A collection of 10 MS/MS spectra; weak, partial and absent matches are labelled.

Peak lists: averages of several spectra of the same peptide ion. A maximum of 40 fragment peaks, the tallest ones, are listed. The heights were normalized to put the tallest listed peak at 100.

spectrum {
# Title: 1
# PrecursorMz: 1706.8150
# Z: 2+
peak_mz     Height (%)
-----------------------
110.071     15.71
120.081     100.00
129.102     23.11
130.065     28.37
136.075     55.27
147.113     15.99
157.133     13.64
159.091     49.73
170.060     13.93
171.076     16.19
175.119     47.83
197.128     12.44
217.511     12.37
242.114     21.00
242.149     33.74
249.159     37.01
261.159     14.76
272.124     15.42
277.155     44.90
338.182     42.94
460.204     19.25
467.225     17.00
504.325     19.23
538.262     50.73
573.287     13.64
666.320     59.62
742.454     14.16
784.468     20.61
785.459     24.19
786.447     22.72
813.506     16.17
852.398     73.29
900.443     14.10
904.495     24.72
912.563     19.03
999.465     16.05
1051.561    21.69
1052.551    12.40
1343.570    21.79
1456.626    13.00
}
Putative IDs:
#1 M[+15.9949]AQQQGVAVKTSAEALQQAIDDNFWQAEYR [high]
Modifications: oxidation on M1
Monoisotopic mass: 3411.6154 Da
Species: Escherichia coli
Residues whose order the peaks leave open: M1-I20, D21-N23
Fragment annotation: 120.081 (imm F); 136.075 (imm Y); 159.091 (imm W); 175.119 (y1); 242.149 (internal LQ); 272.124 (internal AEA); 338.182 (y2); 467.225 (y3); 538.262 (y4); 666.320 (y5); 852.398 (y6); 999.465 (y7); 1343.570 (y10)

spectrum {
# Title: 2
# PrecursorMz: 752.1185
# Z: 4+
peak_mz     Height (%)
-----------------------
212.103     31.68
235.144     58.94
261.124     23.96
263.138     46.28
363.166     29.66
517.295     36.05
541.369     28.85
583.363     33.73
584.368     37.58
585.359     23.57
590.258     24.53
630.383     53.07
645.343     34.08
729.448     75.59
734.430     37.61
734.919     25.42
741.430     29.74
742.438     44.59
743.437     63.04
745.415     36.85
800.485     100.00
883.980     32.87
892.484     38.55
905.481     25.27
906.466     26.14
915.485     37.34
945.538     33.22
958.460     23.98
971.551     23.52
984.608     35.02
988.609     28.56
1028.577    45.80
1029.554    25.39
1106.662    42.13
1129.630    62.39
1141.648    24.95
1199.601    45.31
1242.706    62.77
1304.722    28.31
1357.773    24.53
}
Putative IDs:
#1 GM[+15.9949]NTAVGDEGGYAPNLGSNAEALAVIAEAVK [low]
#2 M[+15.9949]NT[+57.0215]AVGDEGGYAPNLGSNAEALAVIAEAVK [very low]
More than one sequence is compatible with the scan.
Fragment annotation under the best match: 517.295 (y5); 590.258 (b6); 630.383 (y6); 729.448 (y7); 800.485 (y8); 883.980 (y18²⁺); 984.608 (y10); 1029.554 (y21²⁺); 1199.601 (y25-H2O²⁺)

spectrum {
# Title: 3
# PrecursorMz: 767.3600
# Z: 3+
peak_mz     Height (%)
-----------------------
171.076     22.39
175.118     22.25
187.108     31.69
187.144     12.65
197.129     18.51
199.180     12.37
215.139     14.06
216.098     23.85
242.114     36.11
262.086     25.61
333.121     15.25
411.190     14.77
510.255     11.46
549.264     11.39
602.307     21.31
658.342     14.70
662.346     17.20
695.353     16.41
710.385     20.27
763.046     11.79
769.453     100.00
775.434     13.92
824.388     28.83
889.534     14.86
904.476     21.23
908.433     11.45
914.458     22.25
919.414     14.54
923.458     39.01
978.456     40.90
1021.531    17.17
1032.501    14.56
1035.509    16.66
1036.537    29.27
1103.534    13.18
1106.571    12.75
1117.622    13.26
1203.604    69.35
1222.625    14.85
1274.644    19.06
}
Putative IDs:
#1 FGAMMGARTCAPAMEIISDTAR [high]
Modifications: none
Monoisotopic mass: 2299.0581 Da
Species: Escherichia coli
Residues whose order the peaks leave open: F1-C10, P12-A13, S18-A21
Fragment annotation: 175.118 (y1); 549.264 (y5); 602.307 (y11²⁺); 662.346 (y6); 775.434 (y7); 904.476 (y8); 1035.509 (y9); 1203.604 (y11); 1274.644 (y12)

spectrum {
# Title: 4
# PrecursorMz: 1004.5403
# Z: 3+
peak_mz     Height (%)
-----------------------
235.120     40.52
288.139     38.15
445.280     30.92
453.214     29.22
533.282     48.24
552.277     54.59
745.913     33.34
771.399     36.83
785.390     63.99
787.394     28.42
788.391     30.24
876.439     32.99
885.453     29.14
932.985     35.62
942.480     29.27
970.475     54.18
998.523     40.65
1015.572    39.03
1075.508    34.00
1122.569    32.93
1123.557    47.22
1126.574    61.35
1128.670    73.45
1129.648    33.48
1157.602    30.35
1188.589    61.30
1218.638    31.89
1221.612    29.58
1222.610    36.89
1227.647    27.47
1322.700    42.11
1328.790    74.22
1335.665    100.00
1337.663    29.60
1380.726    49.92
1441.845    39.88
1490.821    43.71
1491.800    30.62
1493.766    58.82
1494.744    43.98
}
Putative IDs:
#1 VGMVFQHFELF[+0.9840]PHLSIIENLTLAQVK [high]
Modifications: deamidation on F11
Monoisotopic mass: 3010.5990 Da
Species: Escherichia coli
Residues whose order the peaks leave open: V1-M3, V4-E9, F11-H13, S15-I16, E18-T21, A23-K26
Fragment annotation: 288.139 (b3); 445.280 (y4); 942.480 (b16²⁺); 998.523 (precursor-H2O³⁺); 1015.572 (y9); 1075.508 (b9); 1128.670 (y10); 1188.589 (b10); 1218.638 (b21-H2O²⁺); 1227.647 (b21²⁺); 1328.790 (y12); 1441.845 (y13)

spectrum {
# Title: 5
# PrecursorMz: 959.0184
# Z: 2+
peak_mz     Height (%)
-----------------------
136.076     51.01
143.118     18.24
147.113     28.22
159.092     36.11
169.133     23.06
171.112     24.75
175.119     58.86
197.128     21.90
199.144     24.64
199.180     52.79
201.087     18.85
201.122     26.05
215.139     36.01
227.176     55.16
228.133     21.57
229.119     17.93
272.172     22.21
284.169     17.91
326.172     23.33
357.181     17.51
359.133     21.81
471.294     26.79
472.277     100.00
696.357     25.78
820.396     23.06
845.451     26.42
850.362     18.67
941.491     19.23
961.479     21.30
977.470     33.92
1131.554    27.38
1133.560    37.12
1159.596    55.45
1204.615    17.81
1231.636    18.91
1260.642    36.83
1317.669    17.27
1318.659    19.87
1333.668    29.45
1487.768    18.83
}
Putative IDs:
#1 VVITATQMLDSMIKNPR [high]
Modifications: none
Monoisotopic mass: 1916.0223 Da
Species: Escherichia coli
Residues whose order the peaks leave open: I3-Q7, M8-S11, M12-N15
Fragment annotation: 175.119 (y1); 199.144 (b2); 272.172 (y2); 1159.596 (b11); 1204.615 (y10)

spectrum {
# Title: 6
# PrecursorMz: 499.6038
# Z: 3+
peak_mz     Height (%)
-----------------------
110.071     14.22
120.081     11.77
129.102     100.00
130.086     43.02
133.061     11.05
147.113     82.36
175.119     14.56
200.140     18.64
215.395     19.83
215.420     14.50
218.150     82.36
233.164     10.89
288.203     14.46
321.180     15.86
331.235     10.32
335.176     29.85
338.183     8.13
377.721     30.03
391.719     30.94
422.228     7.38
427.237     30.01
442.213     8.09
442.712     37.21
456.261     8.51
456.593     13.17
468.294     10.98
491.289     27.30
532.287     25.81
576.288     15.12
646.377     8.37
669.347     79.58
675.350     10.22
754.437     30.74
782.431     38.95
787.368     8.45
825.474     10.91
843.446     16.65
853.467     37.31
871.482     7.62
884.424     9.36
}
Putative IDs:
#1 KDKGPQPAVTHYR [high]
Modifications: none
Monoisotopic mass: 1495.7896 Da
Residues whose order the peaks leave open: K1-Q6, P7-A8, T10-H11
Fragment annotation: 110.071 (imm H); 175.119 (y1); 338.183 (y2); 422.228 (y7²⁺); 576.288 (y4); 675.350 (y5); 843.446 (y7)

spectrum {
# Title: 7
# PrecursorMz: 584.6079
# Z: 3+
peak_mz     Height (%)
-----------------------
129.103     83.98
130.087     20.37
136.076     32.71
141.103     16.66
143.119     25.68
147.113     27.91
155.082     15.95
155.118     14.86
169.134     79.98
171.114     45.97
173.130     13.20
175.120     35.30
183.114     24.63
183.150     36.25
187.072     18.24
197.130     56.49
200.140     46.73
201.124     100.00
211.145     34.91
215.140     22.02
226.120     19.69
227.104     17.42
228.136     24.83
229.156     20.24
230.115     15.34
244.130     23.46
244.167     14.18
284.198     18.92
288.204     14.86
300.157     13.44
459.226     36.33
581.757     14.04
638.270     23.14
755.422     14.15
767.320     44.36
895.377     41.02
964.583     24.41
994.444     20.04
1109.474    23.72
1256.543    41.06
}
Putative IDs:
#1 LGEPVFDVQEC[+119.0041]QIR [very high]
Modifications: cysteinylation on C11
Monoisotopic mass: 1750.8018 Da
Species: Escherichia coli
Residues whose order the peaks leave open: L1-G2, P4-V5, C11-Q12
Fragment annotation: 143.119 (a2); 171.114 (b2); 175.120 (y1); 288.204 (y2); 300.157 (b3); 459.226 (internal PVFD); 638.270 (y4); 767.320 (y5); 895.377 (y6); 994.444 (y7); 1109.474 (y8); 1256.543 (y9)

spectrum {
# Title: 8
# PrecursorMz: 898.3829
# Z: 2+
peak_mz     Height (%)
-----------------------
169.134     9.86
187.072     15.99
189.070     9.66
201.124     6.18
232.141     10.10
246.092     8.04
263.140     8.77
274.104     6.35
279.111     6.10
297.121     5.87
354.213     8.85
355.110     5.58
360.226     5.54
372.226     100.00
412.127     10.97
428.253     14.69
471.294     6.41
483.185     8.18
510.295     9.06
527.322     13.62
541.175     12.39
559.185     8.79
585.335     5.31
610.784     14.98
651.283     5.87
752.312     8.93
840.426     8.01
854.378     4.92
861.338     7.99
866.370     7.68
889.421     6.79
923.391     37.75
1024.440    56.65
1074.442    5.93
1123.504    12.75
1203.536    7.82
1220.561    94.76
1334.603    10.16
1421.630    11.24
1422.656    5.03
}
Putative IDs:
#1 GMGESNPVTGNTC[+57.0215]D[+15.9949]NVK [very high]
Modifications: carbamidomethylation on C13 and oxidation on D14
Monoisotopic mass: 1794.7513 Da
Species: Escherichia coli
Residues whose order the peaks leave open: G1-M2, N11-T12, C13-D14, N15-K17
Fragment annotation: 187.072 (internal GE); 189.070 (b2); 201.124 (internal VT); 246.092 (b3); 274.104 (internal GES); 360.226 (y3); 559.185 (b6-NH3); 610.784 (y11²⁺); 651.283 (y5); 866.370 (y7); 923.391 (y8); 1024.440 (y9); 1123.504 (y10); 1203.536 (y11-NH3); 1220.561 (y11); 1334.603 (y12); 1421.630 (y13); 1422.656 (y13 iso1)

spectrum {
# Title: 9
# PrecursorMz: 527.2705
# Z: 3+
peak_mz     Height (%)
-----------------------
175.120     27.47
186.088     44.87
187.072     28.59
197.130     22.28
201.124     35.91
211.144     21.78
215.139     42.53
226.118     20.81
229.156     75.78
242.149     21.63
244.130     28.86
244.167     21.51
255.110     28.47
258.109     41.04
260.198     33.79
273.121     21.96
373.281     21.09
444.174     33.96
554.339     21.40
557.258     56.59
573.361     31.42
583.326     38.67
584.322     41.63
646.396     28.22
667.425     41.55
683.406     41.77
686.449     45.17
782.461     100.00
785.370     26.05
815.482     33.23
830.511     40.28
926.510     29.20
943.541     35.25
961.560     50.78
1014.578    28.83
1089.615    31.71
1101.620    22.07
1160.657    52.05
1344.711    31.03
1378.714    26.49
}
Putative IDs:
#1 GQSM[+15.9949]AQMALSWLLK [high]
#2 GQSMAQM[+15.9949]ALSWLLK [very low]
The site of the modification is ambiguous.
Modifications: oxidation on M4
Monoisotopic mass: 1578.7898 Da
Species: Escherichia coli
Residues whose order the peaks leave open: G1-Q2, A8-L9, S10-W11, L13-K14
Fragment annotation under the best match: 186.088 (b2); 255.110 (b3-H2O); 260.198 (y2); 273.121 (b3); 373.281 (y3); 646.396 (y5); 830.511 (y7); 943.541 (y8-H2O); 961.560 (y8); 1089.615 (y9); 1160.657 (y10)

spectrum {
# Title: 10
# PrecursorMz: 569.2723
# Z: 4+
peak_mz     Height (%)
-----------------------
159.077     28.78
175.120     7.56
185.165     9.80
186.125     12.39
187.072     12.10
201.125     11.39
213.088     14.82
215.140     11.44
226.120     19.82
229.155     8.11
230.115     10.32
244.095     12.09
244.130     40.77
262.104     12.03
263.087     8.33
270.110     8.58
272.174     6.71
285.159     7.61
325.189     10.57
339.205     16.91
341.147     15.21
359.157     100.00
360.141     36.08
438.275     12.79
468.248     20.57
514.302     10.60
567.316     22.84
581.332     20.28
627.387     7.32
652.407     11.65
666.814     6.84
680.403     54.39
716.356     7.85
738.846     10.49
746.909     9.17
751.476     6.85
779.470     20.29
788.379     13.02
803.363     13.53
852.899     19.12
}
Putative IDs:
#1 DAGLNVVMDRC[+305.0682]PAIELPR [low]
#2 DAGLNVVMDRC[+305.0682]PAIEIPR [low]
Fragment annotation under the best match: 159.077 (a2); 175.120 (y1); 187.072 (b2); 244.095 (b3); 272.174 (y2); 285.159 (internal GLN); 514.302 (y4); 627.387 (y5); 803.363 (y11²⁺); 852.899 (y12²⁺)

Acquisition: Derived from Escherichia coli. Method used for fragmentation: HCD.